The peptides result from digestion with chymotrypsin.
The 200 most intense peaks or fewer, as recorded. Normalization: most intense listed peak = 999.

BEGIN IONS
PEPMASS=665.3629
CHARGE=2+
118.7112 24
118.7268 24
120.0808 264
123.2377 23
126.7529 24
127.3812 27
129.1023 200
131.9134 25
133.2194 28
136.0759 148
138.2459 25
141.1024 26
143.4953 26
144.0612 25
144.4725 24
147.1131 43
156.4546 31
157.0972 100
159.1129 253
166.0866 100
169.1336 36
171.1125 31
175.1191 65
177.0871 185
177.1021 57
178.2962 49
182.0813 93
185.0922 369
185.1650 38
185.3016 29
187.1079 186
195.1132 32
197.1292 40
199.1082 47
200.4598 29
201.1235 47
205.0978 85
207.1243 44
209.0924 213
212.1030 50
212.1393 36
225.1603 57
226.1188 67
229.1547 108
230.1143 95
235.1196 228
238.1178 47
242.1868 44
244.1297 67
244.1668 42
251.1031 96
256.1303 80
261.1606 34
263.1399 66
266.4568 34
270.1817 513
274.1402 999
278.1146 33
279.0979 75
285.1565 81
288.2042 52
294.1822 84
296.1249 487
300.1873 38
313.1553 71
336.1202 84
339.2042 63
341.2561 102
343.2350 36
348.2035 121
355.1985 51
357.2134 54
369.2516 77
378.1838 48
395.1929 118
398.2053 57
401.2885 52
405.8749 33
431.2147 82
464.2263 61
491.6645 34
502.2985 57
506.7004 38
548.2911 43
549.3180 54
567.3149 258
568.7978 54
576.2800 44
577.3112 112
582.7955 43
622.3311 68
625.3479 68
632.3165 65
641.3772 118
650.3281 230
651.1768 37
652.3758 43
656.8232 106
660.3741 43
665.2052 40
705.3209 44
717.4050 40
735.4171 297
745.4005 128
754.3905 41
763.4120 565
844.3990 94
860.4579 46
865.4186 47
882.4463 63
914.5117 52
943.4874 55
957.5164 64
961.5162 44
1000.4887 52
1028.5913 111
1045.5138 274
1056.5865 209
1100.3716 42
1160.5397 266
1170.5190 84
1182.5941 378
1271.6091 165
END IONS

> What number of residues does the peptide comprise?
Peptide length = 13 residues.

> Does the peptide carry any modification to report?
No reportable modification.

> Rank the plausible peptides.
SVTQPHLPPVPSA, probability 0.99

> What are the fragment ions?
159.11 is a2; 177.09 is y2; 187.11 is b2; 256.13 is y3-18; 274.14 is y3; 294.18 is int(PPV); 348.20 is int(PHL); 355.20 is y4-18; 398.21 is b4-18; 464.23 is int(TQPH); 567.31 is y6; 622.33 is a6; 632.32 is b6-18; 641.38 is int(PHLPPV); 650.33 is b6; 735.42 is a7; 745.40 is b7-18; 763.41 is b7; 860.46 is b8; 914.51 is y9; 957.52 is b9; 1028.59 is a10; 1056.59 is b10

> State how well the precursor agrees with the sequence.
Theoretical m/z = 665.3617, thus error = +1.8 ppm.